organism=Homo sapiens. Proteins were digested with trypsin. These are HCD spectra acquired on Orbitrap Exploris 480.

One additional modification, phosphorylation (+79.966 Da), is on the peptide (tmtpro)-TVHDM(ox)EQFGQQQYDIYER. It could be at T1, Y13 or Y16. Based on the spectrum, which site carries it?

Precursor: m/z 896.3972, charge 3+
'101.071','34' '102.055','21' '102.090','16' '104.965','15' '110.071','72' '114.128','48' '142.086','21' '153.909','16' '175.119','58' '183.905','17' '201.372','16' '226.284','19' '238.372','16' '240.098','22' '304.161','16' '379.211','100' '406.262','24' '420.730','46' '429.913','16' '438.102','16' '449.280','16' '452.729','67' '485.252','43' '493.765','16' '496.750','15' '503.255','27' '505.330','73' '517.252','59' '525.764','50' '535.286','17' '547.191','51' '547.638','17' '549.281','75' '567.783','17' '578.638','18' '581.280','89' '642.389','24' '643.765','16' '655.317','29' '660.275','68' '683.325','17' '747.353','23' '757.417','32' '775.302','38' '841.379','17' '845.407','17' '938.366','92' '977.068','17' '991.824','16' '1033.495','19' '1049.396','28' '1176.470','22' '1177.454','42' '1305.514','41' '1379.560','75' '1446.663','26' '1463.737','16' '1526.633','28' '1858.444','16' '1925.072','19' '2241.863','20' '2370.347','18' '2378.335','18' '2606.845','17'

What is seen for y3 at 547.191, y4 at 660.275 and y5 at 775.302 fits Y16 and does not fit Y13. b4 2+ at 379.211, b7 2+ at 581.280 and y6 at 938.366 can be matched with the modification on Y16, but not with it on T1. The modification lies on Y16, hence (tmtpro)-TVHDM(ox)EQFGQQQYDIY(ph)ER.

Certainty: firm
Peaks accounted for: 101.07: immonium Q | 102.06: immonium E | 110.07: immonium H | 175.12: y1 | 304.16: y2 | 379.21: b4 2+ | 406.26: b1 | 452.73: b5 2+ | 505.33: b2 | 517.25: b6 2+ | 547.19: y3 | 581.28: b7 2+ | 642.39: b3 | 660.28: y4 | 683.33: b9 2+ | 747.35: b10 2+ | 757.42: b4 | 775.30: y5 | 938.37: y6 | 1033.50: b6 | 1049.40: y7-NH3 | 1176.47: y8-H2O | 1177.45: y8-NH3 | 1305.51: y9-NH3 | 1379.56: y10 | 1526.63: y11